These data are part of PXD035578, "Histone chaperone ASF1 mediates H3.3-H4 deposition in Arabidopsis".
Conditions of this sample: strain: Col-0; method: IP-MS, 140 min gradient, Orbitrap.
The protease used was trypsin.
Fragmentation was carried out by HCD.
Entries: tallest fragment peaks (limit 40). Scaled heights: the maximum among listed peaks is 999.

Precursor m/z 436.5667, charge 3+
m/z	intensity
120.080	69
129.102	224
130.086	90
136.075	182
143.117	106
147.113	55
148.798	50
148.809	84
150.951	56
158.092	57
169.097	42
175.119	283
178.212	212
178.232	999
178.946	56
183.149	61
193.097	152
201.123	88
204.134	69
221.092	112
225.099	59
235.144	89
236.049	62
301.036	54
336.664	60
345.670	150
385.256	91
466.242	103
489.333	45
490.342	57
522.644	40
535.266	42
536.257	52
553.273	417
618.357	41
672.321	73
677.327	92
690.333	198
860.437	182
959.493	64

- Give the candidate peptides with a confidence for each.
  * KGYVGIHSSGFR (confidence 99%)

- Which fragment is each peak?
  y1 175.119
y4 466.242
y5 553.273
y6 690.333
y6^2 345.670
y8 860.437
y9 959.493
b6 618.357
y1-NH3 158.092
y5-H2O 535.266
y6-H2O 672.321
y6-H2O^2 336.664
b2-NH3 169.097
internal GY-CO 193.097
internal GY 221.092
internal HS 225.099
imm F 120.080
imm Y 136.075